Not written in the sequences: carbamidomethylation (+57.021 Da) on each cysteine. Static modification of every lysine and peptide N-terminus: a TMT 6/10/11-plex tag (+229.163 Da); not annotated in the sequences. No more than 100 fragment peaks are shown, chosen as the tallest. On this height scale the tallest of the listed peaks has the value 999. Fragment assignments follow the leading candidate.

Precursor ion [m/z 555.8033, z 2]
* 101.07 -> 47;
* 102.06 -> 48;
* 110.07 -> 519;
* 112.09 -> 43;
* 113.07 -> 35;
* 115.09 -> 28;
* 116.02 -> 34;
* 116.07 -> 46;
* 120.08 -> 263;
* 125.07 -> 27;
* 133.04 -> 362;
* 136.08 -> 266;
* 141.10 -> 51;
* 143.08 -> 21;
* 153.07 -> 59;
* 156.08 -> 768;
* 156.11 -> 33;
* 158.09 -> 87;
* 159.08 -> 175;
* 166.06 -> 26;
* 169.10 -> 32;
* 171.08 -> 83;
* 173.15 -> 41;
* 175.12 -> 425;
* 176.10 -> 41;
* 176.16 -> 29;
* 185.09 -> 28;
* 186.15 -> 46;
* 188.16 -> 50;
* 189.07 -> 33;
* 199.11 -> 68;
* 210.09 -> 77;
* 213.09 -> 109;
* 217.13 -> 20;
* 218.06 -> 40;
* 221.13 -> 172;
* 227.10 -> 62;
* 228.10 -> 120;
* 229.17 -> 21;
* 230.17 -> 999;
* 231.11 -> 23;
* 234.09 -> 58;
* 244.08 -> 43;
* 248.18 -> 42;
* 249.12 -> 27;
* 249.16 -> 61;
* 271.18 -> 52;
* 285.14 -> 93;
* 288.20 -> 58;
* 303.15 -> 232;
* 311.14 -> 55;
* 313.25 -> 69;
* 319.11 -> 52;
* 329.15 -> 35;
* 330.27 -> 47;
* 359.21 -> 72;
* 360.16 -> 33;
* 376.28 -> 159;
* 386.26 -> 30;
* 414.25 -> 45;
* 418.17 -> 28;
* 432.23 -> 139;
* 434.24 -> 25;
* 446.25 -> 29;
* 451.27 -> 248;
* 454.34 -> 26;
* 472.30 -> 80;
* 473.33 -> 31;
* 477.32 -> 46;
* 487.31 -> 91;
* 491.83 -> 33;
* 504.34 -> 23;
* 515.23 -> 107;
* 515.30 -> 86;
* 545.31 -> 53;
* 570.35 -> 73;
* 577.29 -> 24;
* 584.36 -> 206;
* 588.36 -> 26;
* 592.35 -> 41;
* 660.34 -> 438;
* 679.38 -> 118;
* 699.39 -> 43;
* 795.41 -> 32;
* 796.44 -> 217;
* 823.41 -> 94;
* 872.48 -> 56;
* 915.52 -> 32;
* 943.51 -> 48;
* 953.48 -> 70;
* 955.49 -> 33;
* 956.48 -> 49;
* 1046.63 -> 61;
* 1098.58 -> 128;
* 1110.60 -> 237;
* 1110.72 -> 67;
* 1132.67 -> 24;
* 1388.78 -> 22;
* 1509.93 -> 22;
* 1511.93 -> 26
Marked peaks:
175.12  y1
288.20  y2
451.27  y3
679.38  y5
432.23  b2
545.31  b3
660.34  b4
823.41  b5
158.09  y1-NH3
271.18  y2-NH3
434.24  y3-NH3
795.41  a5
1110.60  precursor
112.09  imm. R-NH3
136.08  imm. Y
230.17  tag ion
Possible sequences:
1) SDLDYIR (prob. 85%)
Calculated mass: 1109.5920 Da
Matched intensity: 33%
Bonds covered: 5 of 6
Source protein: A-kinase anchor protein 9 (AKAP9, Q99996)
Species: Homo sapiens
Precursor neutral mass: 1109.592 Da

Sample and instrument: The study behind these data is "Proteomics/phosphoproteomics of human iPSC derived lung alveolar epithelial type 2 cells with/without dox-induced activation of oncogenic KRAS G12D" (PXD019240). Taxonomy: Homo sapiens. Sample conditions: strain: iPSC line with NKX2-1 GFP and SFTPC tdTomato reporters; material: iPSC-derived alveolar epithelial type 2 cells; genotype: doxycycline-inducible KRAS G12D in AAVS1; extract: whole proteome; tmt mix: doxycycline vs vehicle. Proteolysis: trypsin. The data come from Q Exactive HF-X. These are deconvoluted peaks, so an ion of higher charge, the precursor included, can appear at its 1+ m/z.